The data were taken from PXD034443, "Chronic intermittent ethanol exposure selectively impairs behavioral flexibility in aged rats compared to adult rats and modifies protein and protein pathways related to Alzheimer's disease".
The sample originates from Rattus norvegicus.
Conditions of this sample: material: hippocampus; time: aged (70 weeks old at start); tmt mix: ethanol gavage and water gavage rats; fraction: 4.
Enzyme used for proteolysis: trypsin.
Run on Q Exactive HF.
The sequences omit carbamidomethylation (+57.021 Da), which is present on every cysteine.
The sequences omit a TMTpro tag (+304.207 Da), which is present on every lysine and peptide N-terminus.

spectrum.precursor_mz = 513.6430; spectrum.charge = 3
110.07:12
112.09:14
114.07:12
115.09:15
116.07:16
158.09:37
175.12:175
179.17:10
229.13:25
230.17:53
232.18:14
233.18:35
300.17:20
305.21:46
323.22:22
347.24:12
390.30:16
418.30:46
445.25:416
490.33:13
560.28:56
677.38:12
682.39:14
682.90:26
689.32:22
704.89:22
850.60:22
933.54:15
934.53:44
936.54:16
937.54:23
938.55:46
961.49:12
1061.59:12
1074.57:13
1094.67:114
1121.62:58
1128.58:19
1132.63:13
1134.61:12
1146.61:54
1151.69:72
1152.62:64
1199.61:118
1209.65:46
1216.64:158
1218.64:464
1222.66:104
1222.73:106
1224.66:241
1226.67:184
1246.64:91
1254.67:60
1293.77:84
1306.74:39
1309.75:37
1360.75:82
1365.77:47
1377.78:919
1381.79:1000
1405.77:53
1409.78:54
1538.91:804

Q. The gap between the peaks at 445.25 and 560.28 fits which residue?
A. Between the peaks lies a gap of 115.03, matching aspartate (D), for which the residue mass is 115.03.

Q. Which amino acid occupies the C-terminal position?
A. Arginine (R)

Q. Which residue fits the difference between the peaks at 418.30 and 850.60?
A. They sit 432.30 apart, and that matches lysine (K) with a TMTpro tag (residue mass 432.30).

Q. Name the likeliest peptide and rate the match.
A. IKEDGAAAR
Est. probability: 0.99

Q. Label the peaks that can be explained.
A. Imm-R-NH3 (112.09), y1-NH3 (158.09), y1 (175.12), y2-NH3 (229.13), y3-NH3 (300.17), intact tag (305.21), a1 (390.30), b1 (418.30), y5 (445.25), b3(2+) (490.33), y6 (560.28), int. KED (677.38), b8(2+) (682.90), y7 (689.32), b2 (850.60), b4 (1094.67), y8 (1121.62), b5 (1151.69), b6 (1222.73), b7 (1293.77), precursor (1538.91)